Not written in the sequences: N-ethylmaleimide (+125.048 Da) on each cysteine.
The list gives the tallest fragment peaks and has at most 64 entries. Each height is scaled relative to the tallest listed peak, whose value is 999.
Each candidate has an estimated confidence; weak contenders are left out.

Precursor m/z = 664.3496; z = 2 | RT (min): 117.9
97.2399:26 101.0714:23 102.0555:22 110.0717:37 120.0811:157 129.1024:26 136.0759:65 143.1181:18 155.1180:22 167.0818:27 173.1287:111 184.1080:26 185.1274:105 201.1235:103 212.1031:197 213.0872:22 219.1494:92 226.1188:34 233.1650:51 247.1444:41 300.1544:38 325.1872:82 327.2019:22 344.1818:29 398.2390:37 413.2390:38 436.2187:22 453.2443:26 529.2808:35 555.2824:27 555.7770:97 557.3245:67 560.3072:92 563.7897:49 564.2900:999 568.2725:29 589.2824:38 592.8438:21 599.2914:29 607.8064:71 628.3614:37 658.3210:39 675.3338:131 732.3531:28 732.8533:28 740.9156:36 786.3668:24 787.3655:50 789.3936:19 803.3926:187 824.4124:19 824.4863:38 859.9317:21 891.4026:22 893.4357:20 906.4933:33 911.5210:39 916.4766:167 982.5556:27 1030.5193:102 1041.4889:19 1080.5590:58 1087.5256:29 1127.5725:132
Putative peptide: LSPNLQDFLDR(+10) (0.99)
Modifications: a heavy SILAC label on R11
Elemental formula: C52[13C]6H92N12[15N]4O19
Monoisotopic mass: 1326.6807 Da
Precursor mass error: +2.9 ppm
Cleavages seen: 10 of 10
Species: Drosophila melanogaster
Order not fixed by the main ion series: none
Peak labels: 185.1274: y1; 300.1544: y2; 413.2390: y3; 560.3072: y4; 675.3338: y5; 803.3926: y6; 916.4766: y7; 1030.5193: y8; 1127.5725: y9; 564.2900: y9^2; 607.8064: y10^2; 201.1235: b2; 786.3668: y6-NH3; 555.2824: y9-H2O^2; 555.7770: y9-NH3^2; 599.2914: y10-NH3^2; 173.1287: a2; 184.1080: int PN-CO; 212.1031: int PN; 325.1872: int PNL; 453.2443: int PNLQ; 568.2725: int PNLQD; 101.0714: immonium Q; 120.0811: immonium F

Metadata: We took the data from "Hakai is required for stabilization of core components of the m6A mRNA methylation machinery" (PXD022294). The specimen is from Drosophila melanogaster. Sample details: strain: S2R+; material: cells; silac mix: Hakai knockdown (heavy) vs lacZ control knockdown (light), forward. enzyme=trypsin. Mass spectrometer: Q Exactive Plus. Fragmentation method: HCD.